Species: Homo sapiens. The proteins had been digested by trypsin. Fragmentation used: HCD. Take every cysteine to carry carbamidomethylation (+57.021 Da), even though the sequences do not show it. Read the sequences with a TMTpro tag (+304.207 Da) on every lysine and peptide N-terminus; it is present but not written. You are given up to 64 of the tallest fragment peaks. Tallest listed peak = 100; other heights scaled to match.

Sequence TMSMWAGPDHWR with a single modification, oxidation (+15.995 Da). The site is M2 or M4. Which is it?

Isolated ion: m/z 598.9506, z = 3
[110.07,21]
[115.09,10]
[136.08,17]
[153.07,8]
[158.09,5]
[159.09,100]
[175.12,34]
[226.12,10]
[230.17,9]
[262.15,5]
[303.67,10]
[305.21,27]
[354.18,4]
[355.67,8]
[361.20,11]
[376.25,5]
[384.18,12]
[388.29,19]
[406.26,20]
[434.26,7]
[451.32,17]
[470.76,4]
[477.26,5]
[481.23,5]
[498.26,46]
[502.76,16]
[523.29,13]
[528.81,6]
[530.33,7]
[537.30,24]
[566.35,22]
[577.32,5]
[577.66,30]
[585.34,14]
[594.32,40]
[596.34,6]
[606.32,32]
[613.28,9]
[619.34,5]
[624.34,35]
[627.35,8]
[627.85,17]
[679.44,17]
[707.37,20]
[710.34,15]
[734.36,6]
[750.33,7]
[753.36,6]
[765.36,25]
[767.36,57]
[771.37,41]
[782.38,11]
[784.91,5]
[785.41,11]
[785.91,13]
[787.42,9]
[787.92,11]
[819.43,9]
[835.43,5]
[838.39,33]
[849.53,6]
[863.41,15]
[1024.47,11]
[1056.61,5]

Checked against b(2) at 537.30 and b(3) at 624.34: M4 fits, no fit for M2. It sits on M4: TMSM[+15.9949]WAGPDHWR.

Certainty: 0.99
Peak identities:
imm(H) 110.07
y(1)-NH3 158.09
imm(W) 159.09
y(1) 175.12
internal AGP 226.12
cleaved tag 305.21
y(5)++ 355.67
y(2) 361.20
y(6)++ 384.18
b(1) 406.26
y(3)-NH3 481.23
y(3) 498.26
b(2) 537.30
a(3) 596.34
b(3)-H2O 606.32
y(4) 613.28
b(3) 624.34
b(4)-CH4SO 707.37
y(5) 710.34
y(6)-NH3 750.33
b(4)-H2O 753.36
y(6) 767.36
b(4) 771.37
y(7) 838.39
y(8) 1024.47